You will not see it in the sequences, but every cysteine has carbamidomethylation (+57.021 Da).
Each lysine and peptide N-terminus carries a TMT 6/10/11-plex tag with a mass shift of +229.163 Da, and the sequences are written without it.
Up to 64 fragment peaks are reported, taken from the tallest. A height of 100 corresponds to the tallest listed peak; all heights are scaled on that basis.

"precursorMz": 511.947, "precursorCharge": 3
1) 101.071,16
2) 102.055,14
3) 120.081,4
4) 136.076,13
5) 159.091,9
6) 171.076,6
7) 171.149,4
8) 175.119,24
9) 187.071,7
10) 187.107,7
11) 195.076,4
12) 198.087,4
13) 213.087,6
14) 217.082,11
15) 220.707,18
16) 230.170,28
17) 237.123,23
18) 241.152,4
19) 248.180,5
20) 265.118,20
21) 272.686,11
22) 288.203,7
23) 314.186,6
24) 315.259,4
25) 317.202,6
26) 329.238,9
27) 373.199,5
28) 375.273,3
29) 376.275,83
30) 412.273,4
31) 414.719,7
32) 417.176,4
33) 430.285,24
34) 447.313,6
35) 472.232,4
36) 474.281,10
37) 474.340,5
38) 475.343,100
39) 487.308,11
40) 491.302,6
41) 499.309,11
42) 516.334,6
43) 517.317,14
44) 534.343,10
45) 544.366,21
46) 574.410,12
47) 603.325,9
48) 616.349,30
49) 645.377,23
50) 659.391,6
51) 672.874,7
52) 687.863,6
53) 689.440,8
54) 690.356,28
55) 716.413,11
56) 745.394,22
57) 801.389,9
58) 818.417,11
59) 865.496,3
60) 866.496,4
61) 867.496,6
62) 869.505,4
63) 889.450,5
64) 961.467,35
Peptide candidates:
1. VTSQAQSEWIR | high
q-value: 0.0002; Neutral mass: 1532.819 Da; Residues whose order the peaks leave open: none
Annotation: 101.071 = immonium Q; 102.055 = immonium E; 159.091 = immonium W; 175.119 = y1; 230.170 = tag ion; 288.203 = y2; 329.238 = b1; 412.273 = b2-H2O; 430.285 = b2; 474.281 = y3; 499.309 = b3-H2O; 517.317 = b3; 603.325 = y4; 645.377 = b4; 690.356 = y5; 716.413 = b5; 801.389 = y6-NH3; 818.417 = y6; 889.450 = y7

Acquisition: The sample material stems from Oceanidesulfovibrio marinus. Recorded for this sample: run type: fraction series; strain: CS1; material: cells. Digest: trypsin. MS2 spectra: HCD, acquired on Q Exactive Plus.